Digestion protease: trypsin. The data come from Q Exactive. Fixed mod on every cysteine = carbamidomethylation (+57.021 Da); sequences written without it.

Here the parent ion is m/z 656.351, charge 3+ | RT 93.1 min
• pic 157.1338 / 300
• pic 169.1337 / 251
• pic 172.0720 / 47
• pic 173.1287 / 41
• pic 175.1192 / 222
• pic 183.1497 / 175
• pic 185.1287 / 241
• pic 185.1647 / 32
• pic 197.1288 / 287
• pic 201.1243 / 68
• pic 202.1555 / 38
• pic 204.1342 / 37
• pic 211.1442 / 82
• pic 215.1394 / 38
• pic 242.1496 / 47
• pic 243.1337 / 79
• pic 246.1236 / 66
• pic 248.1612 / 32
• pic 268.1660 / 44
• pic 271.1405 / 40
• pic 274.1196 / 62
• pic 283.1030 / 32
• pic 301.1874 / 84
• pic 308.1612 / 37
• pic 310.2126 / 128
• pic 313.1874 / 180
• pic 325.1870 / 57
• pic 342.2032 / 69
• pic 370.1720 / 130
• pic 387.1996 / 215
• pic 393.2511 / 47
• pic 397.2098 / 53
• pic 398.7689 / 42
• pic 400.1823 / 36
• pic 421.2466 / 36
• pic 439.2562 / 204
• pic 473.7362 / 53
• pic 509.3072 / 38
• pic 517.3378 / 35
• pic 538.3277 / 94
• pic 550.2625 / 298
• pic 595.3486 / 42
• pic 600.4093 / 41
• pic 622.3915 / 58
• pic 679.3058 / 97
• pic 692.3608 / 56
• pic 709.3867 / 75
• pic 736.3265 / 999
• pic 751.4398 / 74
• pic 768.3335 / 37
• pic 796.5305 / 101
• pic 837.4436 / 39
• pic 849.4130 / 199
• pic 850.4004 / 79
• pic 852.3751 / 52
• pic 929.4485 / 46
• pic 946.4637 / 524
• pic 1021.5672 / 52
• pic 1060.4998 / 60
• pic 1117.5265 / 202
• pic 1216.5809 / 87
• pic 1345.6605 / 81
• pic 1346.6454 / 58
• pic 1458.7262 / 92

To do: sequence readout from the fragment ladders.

The neutral mass is 1966.031 Da for the 3+ precursor at m/z 656.351.

With water plus a proton (19.018) as the starting point, the y ladder from the C-terminus reads:
y1 175.1192: +156.1014 = R
y3 387.1996: +212.0804 = a mass that would fit D + P
y4 550.2625: +163.0629 = Y
y5 679.3058: +129.0433 = E
y6 736.3265: +57.0207 = G
y7 849.4130: +113.0865 = L/I
y8 946.4637: +97.0507 = P
y9 1060.4998: +114.0361 = N
y10 1117.5265: +57.0267 = G
y? 1458.7262: +341.1997 = unidentified residues
Last y ion to MH+: 508.31 = unidentified residues

b series from the N-terminal end, starting value H+ (1.007):
b2 185.1287: +184.1214 = a mass that would fit A + L/I
b3 313.1874: +128.0587 = Q
b5 509.3072: +196.1198 = a mass that would fit P + V
b6 622.3915: +113.0843 = L/I
b7 751.4398: +129.0483 = E
b? 1021.5672: +270.1274 = a mass that would fit N + R

Joining the ladders at b 751.4398 and y 1117.5265: 99.08 = V

Reading, N- to C-terminus: {184.1214}Q{196.1198}LEVGNPLGEY{212.0804}R (unresolved stretches are given as masses). L = Leu or Ile.

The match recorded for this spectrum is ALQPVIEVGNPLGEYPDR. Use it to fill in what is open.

Gap 184.1214 -> AL (184.121)
Gap 196.1198 -> PV (196.121)
Gap 212.0804 -> PD (212.080)
The whole peptide comes to 1966.016 Da, against 1966.031 measured.

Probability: 0.99
What each peak is: 175.1192: y1; 387.1996: y3; 550.2625: y4; 679.3058: y5; 736.3265: y6; 849.4130: y7; 946.4637: y8; 473.7362: y8 2+; 1060.4998: y9; 1117.5265: y10; 1458.7262: y13; 185.1287: b2; 313.1874: b3; 509.3072: b5; 622.3915: b6; 751.4398: b7; 1021.5672: b10; 370.1720: y3-NH3; 157.1338: a2; 169.1337: internal PV-CO; 172.0720: internal GN; 183.1497: internal PL-CO; 197.1288: internal PV; 211.1442: internal PL; 215.1394: internal IE-CO; 242.1496: internal LQ; 243.1337: internal IE; 268.1660: internal PLG; 271.1405: internal VGN; 310.2126: internal PVI; 325.1870: internal QPV; 342.2032: internal VIE; 397.2098: internal PLGE; 400.1823: internal EVGN; 439.2562: internal PVIE; 538.3277: internal PVIEV; 595.3486: internal PVIEVG